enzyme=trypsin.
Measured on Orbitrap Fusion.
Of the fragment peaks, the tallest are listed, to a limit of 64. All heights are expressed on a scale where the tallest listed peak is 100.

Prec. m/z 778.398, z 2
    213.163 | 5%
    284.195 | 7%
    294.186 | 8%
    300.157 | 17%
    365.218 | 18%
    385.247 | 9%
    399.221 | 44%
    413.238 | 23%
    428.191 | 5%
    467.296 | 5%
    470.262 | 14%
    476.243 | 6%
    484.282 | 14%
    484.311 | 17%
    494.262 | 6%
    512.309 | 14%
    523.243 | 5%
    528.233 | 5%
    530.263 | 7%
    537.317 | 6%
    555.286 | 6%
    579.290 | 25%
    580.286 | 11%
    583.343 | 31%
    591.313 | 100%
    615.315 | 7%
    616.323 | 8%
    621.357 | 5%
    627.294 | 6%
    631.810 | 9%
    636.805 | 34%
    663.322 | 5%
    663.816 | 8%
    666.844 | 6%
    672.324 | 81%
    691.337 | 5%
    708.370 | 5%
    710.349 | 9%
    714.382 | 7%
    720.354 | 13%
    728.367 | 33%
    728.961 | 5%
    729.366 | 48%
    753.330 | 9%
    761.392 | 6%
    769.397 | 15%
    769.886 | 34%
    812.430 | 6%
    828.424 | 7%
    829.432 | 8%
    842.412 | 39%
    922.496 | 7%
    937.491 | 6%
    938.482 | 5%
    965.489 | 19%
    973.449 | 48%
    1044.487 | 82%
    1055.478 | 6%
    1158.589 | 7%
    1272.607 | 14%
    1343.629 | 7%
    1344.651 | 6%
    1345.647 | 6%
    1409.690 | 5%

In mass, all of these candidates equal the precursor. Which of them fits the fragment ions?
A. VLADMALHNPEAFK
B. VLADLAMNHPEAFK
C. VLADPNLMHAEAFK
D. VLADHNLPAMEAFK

Option: B; peptide: VLADLAMNHPEAFK.

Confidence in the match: 99%
Annotated peaks: {"b2": 213.163, "b3": 284.195, "y2": 294.186, "internal-LAD": 300.157, "y3": 365.218, "b4": 399.221, "internal-LADL": 413.238, "y4-H2O": 476.243, "a5": 484.311, "y4": 494.262, "b5": 512.309, "y10 2+": 579.290, "b6": 583.343, "y5": 591.313, "b12 2+": 631.810, "y11 2+": 636.805, "y12-H2O 2+": 663.322, "y12-NH3 2+": 663.816, "y12 2+": 672.324, "y6-H2O": 710.349, "b7": 714.382, "y13-NH3 2+": 720.354, "y6": 728.367, "prec-H2O 2+": 769.397, "prec-NH3 2+": 769.886, "b8": 828.424, "y7": 842.412, "a9": 937.491, "b9": 965.489, "y8": 973.449, "y9": 1044.487, "y11": 1272.607, "y12": 1343.629, "b13": 1409.690}